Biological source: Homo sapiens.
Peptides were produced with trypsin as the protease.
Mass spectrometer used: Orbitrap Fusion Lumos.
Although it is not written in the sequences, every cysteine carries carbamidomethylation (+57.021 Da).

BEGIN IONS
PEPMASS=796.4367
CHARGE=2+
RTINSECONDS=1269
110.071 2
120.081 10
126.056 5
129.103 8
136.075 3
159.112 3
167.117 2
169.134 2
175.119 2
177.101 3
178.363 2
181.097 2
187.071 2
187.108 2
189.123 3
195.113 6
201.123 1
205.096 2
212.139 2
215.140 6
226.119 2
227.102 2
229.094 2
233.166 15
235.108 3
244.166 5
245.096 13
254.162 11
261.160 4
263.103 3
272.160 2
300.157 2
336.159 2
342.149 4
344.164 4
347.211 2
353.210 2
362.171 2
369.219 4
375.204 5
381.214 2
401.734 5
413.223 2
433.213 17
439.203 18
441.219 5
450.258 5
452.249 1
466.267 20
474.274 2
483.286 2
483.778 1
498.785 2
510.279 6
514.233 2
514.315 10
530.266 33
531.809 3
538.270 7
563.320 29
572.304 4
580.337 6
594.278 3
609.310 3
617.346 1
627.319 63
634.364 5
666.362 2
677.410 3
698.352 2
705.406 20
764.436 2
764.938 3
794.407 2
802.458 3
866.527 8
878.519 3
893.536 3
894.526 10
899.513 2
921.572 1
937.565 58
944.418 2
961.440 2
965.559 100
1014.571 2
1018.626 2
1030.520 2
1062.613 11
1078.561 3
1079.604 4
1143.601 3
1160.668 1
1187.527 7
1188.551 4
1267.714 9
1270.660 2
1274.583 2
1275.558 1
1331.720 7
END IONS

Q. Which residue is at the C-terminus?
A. A, that is, alanine.

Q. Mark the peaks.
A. 189.123: y2+ +VA; 336.159: y3+ +M[+15.9949]; 433.213: y4+ +P; 530.266: y5+ +P; 627.319: y6+ +P; 698.352: y7+ +A; 1078.561: y11+; 1331.720: y13+ +PR; 666.362: y13++; 261.160: b2+ +FI; 514.315: b4+ +PR; 894.526: b8+; 965.559: b9+ +A; 483.286: b9++; 1062.613: b10+ +P; 531.809: b10++; 580.337: b11++ +P; 272.160: y3-CH4SO+; 466.267: y5-CH4SO+; 563.320: y6-CH4SO+; 1014.571: y11-CH4SO+; 1267.714: y13-CH4SO+; 634.364: y13-CH4SO++; 474.274: b9-H2O++; 233.166: a2+; 866.527: a8+; 937.565: a9+; 764.436: precursor-CH4SO++; 159.112: SV-CO internal; 167.117: PP-CO internal; 187.108: SV internal; 195.113: PP internal; 245.096: PM[+15.9949] internal; 254.162: PR internal; 342.149: PPM[+15.9949] internal; 344.164: PM[+15.9949]V internal; 381.214: PPSV internal; 439.203: PPPM[+15.9949] internal; 441.219: PPM[+15.9949]V internal; 452.249: PPSVA internal; 538.270: PPPM[+15.9949]V internal; 120.081: imm(F); 764.938: precursor-CH4SO++ 13C

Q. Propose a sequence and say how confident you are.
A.
- FIPRPPSVAPPPM[+15.9949]VA	confident, 98%

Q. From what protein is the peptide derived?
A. Y-box-binding protein 2 (YBX2, Q9Y2T7), residues 183 to 197.

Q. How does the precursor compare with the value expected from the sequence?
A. Compared with the calculated m/z (796.4369), the error amounts to -0.2 ppm.

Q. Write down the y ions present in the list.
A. y2, y3, y4, y5, y6, y7, y11 and y13.